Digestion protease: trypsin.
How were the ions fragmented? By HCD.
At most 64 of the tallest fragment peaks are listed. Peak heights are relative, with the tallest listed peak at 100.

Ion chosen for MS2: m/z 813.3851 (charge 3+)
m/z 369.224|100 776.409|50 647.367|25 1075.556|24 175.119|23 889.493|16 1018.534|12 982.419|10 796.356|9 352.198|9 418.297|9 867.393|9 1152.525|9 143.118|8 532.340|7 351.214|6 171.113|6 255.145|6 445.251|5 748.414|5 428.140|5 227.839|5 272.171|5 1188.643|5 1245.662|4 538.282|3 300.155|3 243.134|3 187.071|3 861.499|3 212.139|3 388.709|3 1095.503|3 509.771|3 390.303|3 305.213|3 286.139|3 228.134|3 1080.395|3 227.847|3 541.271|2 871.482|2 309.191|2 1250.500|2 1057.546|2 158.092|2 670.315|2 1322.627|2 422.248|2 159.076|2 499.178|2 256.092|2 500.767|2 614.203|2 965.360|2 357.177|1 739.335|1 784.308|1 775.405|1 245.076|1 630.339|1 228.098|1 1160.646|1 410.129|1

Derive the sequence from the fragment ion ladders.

The 3+ precursor ion, m/z 813.3851, has neutral mass 2437.133 Da.

y ladder (C-terminus first), start = water + proton (19.018):
y1 175.119: +156.101 = R
y2 272.171: +97.052 = P
y3 369.224: +97.053 = P
y5 541.271: +172.047 = a gap that could be D + G
y6 670.315: +129.044 = E
y? 1080.395: +410.080 = an unread stretch
y? 1250.500: +170.105 = a gap that could be A + V, or G + L/I
Gap from the last y ion to MH+: 1187.64 = an unread stretch

We read the b series from the N-terminus, starting from a proton (1.007):
b1 418.297: +417.290 = L/I with the terminal +304.21
b2 532.340: +114.043 = N
b3 647.367: +115.027 = D
b4 776.409: +129.042 = E
b5 889.493: +113.084 = L/I
b6 1018.534: +129.041 = E
b7 1075.556: +57.022 = G
b8 1188.643: +113.087 = L/I
b9 1245.662: +57.019 = G

Across the two ladders, b 1245.662 to the complement of y 1080.395: 113.09 = L/I

From these steps alone: [TMTpro]-LNDELEGLGL(410.080 Da)E(172.047 Da)PPR. Leu and Ile weigh the same, so both are written L.

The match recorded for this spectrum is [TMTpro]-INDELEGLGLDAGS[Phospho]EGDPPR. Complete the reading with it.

410.080 Da is DAGS[Phospho], whose residues add up to 410.084.
172.047 Da is GD, whose residues add up to 172.048.
The whole peptide comes to 2437.133 Da, against 2437.133 measured.

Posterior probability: 99%
Fragment annotation: 175.119 -> y1; 272.171 -> y2; 369.224 -> y3; 541.271 -> y5; 670.315 -> y6; 1080.395 -> y10; 1250.500 -> y12; 418.297 -> b1; 532.340 -> b2; 647.367 -> b3; 776.409 -> b4; 889.493 -> b5; 1018.534 -> b6; 1075.556 -> b7; 1188.643 -> b8; 1245.662 -> b9; 158.092 -> y1-NH3; 255.145 -> y2-NH3; 351.214 -> y3-H2O; 352.198 -> y3-NH3; 739.335 -> y7-H3PO4; 796.356 -> y8-H3PO4; 867.393 -> y9-H3PO4; 982.419 -> y10-H3PO4; 1095.503 -> y11-H3PO4; 1152.525 -> y12-H3PO4; 1322.627 -> y14-H3PO4; 630.339 -> b3-NH3; 871.482 -> b5-H2O; 1057.546 -> b7-H2O; 390.303 -> a1; 748.414 -> a4; 861.499 -> a5; 1160.646 -> a8; 143.118 -> GL-CO internal; 159.076 -> EG-CO internal; 171.113 -> GL internal; 187.071 -> EG internal; 228.134 -> GLG internal; 243.134 -> EL internal; 245.076 -> DE internal; 286.139 -> GLD internal; 300.155 -> LEG internal; 357.177 -> EGLG internal; 305.213 -> tag ion